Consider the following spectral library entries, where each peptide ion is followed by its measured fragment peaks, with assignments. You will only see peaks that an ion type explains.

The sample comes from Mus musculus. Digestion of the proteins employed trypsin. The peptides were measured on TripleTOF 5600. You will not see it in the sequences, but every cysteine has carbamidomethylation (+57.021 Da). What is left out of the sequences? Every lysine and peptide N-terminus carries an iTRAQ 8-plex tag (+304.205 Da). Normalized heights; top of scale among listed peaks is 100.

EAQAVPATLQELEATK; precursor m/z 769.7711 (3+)
101.071 3 imm. Q
169.096 10 int PA
187.143 10 int TL-28
215.136 4 int TL
225.123 4 int EL-18
242.147 5 int LQ
243.132 3 int EL
252.134 22 int PAT-18
258.109 11 int QE
270.144 12 int PAT
305.211 9 tag ion
371.192 6 int LQE
406.257 3 a(1)
434.250 24 b(1)
451.316 25 y(1)
505.289 17 b(2)
511.284 9 int PATLQ
552.361 21 y(2)
605.359 4 a(3)
605.386 4 y(3)-18
623.403 25 y(3)
633.345 42 b(3)
687.360 3 b(4)-17
704.382 81 b(4)
734.428 4 y(4)-18
735.407 3 y(4)-17
752.448 23 y(4)
775.459 12 a(5)
785.441 6 b(5)-18
802.451 5 y(12)(2+)
803.452 100 b(5)
865.519 8 y(5)
971.549 7 b(7)
976.555 6 y(6)-18
994.587 6 y(6)
1054.592 9 b(8)-18
1072.585 7 b(8)
1105.605 4 y(7)-17
1122.640 4 y(7)
1167.667 4 b(9)-18
1185.671 5 b(9)
1313.752 3 b(10)
1442.795 4 b(11)
Match probability: 99%

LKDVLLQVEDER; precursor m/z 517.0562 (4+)
158.092 10 y(1)-17
175.117 24 y(1)
245.079 8 int ED
286.147 5 y(2)-18
287.133 5 y(2)-17
304.162 66 y(2)
390.308 6 a(1)
402.167 4 y(3)-17
419.187 6 y(3)
530.211 4 y(4)-18
548.233 27 y(4)
589.402 19 b(5)(2+)
647.298 39 y(5)
757.360 5 y(6)-18
758.333 21 y(6)-17
775.361 26 y(6)
850.588 11 b(2)
871.430 4 y(7)-17
888.438 13 y(7)
965.621 100 b(3)
1001.537 8 y(8)
1064.694 43 b(4)
1290.869 7 b(6)
Match probability: 99%

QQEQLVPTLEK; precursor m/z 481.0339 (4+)
101.071 5 imm. Q
102.054 7 imm. E
305.211 24 tag ion
386.168 4 int QEQ
405.271 7 a(1)
433.268 60 b(1)
451.316 100 y(1)
533.336 4 a(2)
544.305 4 b(2)-17
561.327 20 b(2)
562.347 8 y(2)-18
580.360 19 y(2)
690.377 11 b(3)
693.452 9 y(3)
790.438 4 a(4)
794.493 5 y(4)
801.399 4 b(4)-17
818.433 28 b(4)
891.546 10 y(5)
903.526 3 a(5)
931.518 13 b(5)
1030.587 8 b(6)
Match probability: 99%